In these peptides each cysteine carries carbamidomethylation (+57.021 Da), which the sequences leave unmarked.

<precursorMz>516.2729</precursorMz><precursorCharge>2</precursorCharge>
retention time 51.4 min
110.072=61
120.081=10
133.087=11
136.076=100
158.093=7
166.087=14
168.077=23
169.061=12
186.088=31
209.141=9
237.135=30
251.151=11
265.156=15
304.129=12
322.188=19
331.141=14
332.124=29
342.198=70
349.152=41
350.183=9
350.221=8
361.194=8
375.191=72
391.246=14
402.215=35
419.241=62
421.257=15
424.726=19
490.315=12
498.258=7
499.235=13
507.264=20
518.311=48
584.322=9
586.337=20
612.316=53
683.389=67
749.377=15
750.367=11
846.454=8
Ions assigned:
136.076,imm(Y)
375.191,b7-18^2
342.198,y6^2
683.389,y6
419.241,internal PALH
110.072,imm(H)
612.316,b6-18
518.311,internal PALHV
349.152,b3
402.215,y3
186.088,b2
237.135,internal HV
332.124,b3-17
168.077,b2-18
586.337,y5
507.264,parent-18^2
322.188,internal ALH
424.726,b8-18^2
265.156,y2
421.257,internal ALHV
749.377,b7-18
331.141,b3-18
166.087,y1
499.235,b5-18
169.061,b2-17
251.151,internal LH
120.081,imm(F)
209.141,internal HV-28
846.454,y7
350.221,internal LHV
158.093,a2
Candidates, best first: {"QGYPALHVF": 0.99}
PTMs: none
Molecular formula: C50H70N12O12
Calculated mass: 1030.5236 Da
Precursor error: +7.4 ppm
Explained intensity: 91%
Taxon: Homo sapiens
Neutral mass: 1030.531 Da

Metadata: The specimen is from Homo sapiens. MS/MS fragmentation: HCD.